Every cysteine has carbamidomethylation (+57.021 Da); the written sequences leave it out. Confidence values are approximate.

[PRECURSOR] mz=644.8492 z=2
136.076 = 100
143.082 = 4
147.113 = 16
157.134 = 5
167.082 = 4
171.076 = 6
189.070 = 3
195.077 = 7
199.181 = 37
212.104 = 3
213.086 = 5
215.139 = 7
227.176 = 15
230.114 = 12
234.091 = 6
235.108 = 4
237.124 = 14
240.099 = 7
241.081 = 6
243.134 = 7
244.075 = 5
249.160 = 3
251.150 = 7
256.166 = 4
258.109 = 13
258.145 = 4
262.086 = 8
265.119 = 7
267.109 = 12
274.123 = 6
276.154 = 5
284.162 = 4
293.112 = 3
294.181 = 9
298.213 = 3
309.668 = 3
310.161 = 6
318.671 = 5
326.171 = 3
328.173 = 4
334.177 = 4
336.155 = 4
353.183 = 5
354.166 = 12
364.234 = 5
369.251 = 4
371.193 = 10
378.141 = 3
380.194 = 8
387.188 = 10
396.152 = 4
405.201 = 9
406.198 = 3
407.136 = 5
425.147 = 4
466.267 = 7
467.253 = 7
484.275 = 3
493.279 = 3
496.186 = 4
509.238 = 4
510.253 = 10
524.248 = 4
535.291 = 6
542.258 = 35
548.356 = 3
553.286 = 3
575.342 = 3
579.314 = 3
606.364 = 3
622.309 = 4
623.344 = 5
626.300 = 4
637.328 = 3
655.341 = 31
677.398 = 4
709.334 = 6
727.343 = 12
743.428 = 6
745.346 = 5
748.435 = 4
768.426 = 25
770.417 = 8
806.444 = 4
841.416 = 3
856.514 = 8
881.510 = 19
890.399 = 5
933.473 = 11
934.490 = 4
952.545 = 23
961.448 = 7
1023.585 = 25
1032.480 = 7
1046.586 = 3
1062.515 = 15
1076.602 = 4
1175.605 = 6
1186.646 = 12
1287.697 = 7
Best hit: ILEYFISEFK [confident]
Monoisotopic mass: 1287.6751 Da | Explained intensity: 28% | Bond coverage: 8 of 9 | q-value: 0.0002 | Neutral mass: 1287.684 Da | Order not shown by the fragments: S7-E8
Identified fragments: 136.076 (immonium Y); 147.113 (y1+); 199.181 (a2+); 227.176 (b2+); 294.181 (y2+); 406.198 (y3-NH3+); 510.253 (y4+); 623.344 (y5+); 770.417 (y6+); 933.473 (y7+); 1062.515 (y8+); 1175.605 (y9+)
Apparently also in the isolation window: QELLCTYAALILHEEK/3 at m/z 644.34, with 258.109 (b2+); 276.154 (y2+); 371.193 (b3+); 405.201 (y3+); 484.275 (b4+); 542.258 (y4+); 655.341 (y5+); 768.426 (y6+); 881.510 (y7+); 952.545 (y8+); 1023.585 (y9+); 1186.646 (y10+); 1287.697 (y11+)

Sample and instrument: Recorded for this sample: organism: Plasmodium falciparum; strain: NF54; extract: streptavidin pull-down of biotinylated proteins; method: nanoLC-MS/MS Orbitrap Exploris 480 DDA positive mode. Digestion enzyme: trypsin. Fragmented by HCD.